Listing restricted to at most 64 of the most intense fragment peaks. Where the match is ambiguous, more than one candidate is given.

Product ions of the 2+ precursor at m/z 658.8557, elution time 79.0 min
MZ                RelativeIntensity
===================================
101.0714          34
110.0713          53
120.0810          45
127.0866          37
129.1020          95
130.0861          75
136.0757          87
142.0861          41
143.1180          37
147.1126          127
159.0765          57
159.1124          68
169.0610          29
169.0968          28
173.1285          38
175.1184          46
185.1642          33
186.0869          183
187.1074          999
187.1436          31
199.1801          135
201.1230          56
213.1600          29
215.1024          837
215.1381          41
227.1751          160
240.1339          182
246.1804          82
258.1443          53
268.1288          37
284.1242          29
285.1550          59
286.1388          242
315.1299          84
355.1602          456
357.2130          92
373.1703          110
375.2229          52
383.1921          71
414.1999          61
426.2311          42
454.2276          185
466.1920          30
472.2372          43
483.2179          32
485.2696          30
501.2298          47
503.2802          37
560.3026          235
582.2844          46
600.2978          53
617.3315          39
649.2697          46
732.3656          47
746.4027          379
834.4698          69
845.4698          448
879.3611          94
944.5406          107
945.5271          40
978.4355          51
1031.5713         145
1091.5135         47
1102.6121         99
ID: DVASVVSVGQEVK
Confidence: almost certain, 99%
Mass error: -1.1 ppm | Backbone bonds with an ion: 10 of 12 | Order not shown by the fragments: D1-V2, S7-V8
Ions assigned:
147.11	y1
246.18	y2
375.22	y3
503.28	y4
560.30	y5
746.40	y7
845.47	y8
944.54	y9
1031.57	y10
1102.61	y11
215.10	b2
286.14	b3
373.17	b4
472.24	b5
129.10	y1-H2O
130.09	y1-NH3
357.21	y3-H2O
485.27	y4-H2O
268.13	b3-H2O
355.16	b4-H2O
454.23	b5-H2O
187.11	a2
258.14	a3
159.08	internal AS
186.09	internal GQ
285.16	internal VGQ
315.13	internal GQE
414.20	internal VGQE
101.07	imm(Q)

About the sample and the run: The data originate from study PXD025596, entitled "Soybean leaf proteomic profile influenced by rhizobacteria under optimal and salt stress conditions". Origin (species): Glycine max. Experimental condition: material: leaf; setting: growth chamber, vermiculite; time: 28 days after planting. Digestion of the proteins employed trypsin. The mass spectrometer used for acquisition was Q Exactive HF.